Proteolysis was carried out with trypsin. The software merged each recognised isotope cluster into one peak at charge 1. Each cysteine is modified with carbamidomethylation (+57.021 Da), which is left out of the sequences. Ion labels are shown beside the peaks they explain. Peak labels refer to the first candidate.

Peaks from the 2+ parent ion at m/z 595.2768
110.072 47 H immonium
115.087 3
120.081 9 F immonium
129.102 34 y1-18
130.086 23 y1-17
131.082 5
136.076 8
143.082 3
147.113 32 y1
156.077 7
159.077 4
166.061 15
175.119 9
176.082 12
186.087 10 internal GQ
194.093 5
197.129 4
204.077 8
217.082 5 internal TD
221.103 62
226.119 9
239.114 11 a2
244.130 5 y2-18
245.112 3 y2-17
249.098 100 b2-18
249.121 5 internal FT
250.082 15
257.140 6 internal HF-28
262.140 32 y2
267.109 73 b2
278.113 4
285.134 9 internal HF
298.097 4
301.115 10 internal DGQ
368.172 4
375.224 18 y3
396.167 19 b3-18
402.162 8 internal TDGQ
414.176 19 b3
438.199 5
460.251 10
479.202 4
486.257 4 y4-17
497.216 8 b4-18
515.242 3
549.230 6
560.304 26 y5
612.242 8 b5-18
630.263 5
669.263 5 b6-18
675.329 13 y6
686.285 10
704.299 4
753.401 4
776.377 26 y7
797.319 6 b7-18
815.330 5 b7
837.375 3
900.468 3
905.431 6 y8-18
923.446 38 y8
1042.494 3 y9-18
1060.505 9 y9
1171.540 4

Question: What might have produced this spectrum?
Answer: EHFTDGQLDK [firm, 99%]

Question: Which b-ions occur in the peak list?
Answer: b2, b3 and b7.

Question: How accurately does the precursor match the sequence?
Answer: theoretical_mz=595.2778; error=-1.7 ppm.

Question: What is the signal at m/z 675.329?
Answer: m/z 675.329: y6, the last 6 residues (DGQLDK), charge 1+.